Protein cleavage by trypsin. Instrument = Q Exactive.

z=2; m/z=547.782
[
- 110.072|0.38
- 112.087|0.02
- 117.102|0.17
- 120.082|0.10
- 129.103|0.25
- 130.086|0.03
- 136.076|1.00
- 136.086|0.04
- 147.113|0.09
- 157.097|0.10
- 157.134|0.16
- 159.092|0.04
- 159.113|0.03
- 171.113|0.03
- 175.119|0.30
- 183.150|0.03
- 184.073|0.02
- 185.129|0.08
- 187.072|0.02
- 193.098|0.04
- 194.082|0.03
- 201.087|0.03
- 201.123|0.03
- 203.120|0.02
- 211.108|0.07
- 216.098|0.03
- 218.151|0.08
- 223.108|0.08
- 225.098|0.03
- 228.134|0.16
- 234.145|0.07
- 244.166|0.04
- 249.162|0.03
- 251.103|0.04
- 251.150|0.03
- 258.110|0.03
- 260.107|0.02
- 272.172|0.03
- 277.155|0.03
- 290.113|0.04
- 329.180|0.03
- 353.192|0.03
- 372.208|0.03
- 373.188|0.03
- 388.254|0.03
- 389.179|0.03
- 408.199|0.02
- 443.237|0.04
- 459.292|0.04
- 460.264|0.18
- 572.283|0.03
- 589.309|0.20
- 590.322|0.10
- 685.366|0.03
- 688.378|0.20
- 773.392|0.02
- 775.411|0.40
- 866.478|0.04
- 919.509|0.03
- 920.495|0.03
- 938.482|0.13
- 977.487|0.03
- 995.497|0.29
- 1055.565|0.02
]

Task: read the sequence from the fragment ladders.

Since the precursor at m/z 547.782 has charge 2+, its neutral mass is 1093.549 Da.

y ladder as read from the C-terminus, with water plus a proton (19.018) as the base:
y1 175.119: +156.101 = R
y3 460.264: +285.145 = a gap that fits E + R, or V + W (order open)
y4 589.309: +129.045 = E
y5 688.378: +99.069 = V
y6 775.411: +87.033 = S
y7 938.482: +163.071 = Y
y8 995.497: +57.015 = G
What is left from the last y ion to MH+: 99.06 = V

Combined: VGYSVE<285.145>R. These steps give only the mass of each gap.

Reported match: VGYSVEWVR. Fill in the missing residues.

The gap of 285.145 is WV, calculated 285.148.
The peptide's calculated mass is 1093.556 Da.

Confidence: almost certain, 99%
What each peak is: y1 (175.119) | y3 (460.264) | y4 (589.309) | y5 (688.378) | y6 (775.411) | y7 (938.482) | y8 (995.497) | b2 (157.097) | y3-NH3 (443.237) | y4-NH3 (572.283) | y8-H2O (977.487) | b4-H2O (389.179) | a2 (129.103) | internal YS-CO (223.108) | internal YS (251.103) | immonium R-NH3 (112.087) | immonium Y (136.076) | immonium W (159.092)